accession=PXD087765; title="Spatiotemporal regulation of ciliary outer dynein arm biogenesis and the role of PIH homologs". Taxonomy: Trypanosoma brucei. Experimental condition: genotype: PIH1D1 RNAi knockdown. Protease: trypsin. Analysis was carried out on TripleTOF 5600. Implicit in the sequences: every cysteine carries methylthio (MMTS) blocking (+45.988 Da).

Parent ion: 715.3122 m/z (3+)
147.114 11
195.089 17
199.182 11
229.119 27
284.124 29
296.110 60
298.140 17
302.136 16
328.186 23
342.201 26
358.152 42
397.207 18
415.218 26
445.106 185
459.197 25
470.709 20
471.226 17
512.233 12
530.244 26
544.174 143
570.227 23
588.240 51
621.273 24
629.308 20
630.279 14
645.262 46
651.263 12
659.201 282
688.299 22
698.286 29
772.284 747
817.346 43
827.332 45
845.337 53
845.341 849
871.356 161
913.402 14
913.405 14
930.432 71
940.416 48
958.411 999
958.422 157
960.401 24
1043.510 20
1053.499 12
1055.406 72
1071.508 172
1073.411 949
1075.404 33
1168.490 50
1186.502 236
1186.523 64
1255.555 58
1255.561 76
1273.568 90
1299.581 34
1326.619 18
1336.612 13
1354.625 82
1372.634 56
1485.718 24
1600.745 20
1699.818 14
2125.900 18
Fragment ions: y1 (147.11), y2 (296.11), y3 (445.11), y4 (544.17), y5 (659.20), y6 (772.28), y7 (871.36), y9 (1073.41), y10 (1186.50), y11 (1299.58), b2 (195.09), b3 (358.15), b4 (459.20), b5 (588.24), b6 (645.26), b8 (845.34), b9 (958.42), b10 (1071.51), b11 (1186.52), b12 (1273.57), b13 (1372.63), b14 (1485.72), b15 (1600.75), b16 (1699.82), y9-18 (1055.41), b5-18 (570.23), b7-18 (698.29), b8-18 (827.33), b9-18 (940.42), b9-18^2 (470.71), b10-18 (1053.50), b12-18 (1255.56), b13-18 (1354.63), a8 (817.35), a9 (930.43), a10 (1043.51), int(ID) (229.12), int(DSV-18) (284.12), int(DSV) (302.14), int(VLD) (328.19), int(LID) (342.20), int(IDSV) (415.22)
Candidates, best first: {"GHYTEGAELIDSVLDVCCK": "almost certain"}
Mass error: +2.5 ppm
Bond coverage: 16 of 18
Source protein: Tubulin beta chain (TB927.1.2330, Q4GYY6)
Location: 104-122
Measured neutral mass: 2142.915 Da